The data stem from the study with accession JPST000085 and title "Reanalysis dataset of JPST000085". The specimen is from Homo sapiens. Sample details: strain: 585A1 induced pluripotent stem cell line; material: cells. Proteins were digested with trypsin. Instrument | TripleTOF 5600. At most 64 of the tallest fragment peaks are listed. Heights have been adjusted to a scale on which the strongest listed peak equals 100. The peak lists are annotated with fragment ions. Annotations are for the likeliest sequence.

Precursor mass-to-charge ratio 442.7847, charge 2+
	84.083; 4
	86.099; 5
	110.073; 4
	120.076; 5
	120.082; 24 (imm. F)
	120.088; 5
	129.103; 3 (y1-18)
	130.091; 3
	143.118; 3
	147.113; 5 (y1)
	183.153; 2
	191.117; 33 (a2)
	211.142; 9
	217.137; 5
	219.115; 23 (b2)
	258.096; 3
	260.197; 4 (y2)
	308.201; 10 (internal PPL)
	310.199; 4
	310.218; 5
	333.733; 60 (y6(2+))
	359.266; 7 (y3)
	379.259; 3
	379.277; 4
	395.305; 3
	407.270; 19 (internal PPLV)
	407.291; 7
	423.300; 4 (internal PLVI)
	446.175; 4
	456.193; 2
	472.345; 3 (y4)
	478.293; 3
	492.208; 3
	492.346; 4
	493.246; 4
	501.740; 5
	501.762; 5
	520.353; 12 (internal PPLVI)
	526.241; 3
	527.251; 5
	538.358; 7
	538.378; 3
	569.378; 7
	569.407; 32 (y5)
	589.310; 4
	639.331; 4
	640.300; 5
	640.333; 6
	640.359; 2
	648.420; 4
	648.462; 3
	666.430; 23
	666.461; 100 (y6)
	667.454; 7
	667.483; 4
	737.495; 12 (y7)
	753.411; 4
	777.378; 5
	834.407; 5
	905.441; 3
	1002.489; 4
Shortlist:
- FAPPLVIK: 99%
Monoisotopic mass: 883.5531 Da
Explained intensity: 62%
Backbone bonds with an ion: 7 of 7
Source protein: Ornithine aminotransferase, mitochondrial (OAT, P04181)
Organism: Homo sapiens
Neutral mass: 883.555 Da
Residues whose order the peaks leave open: none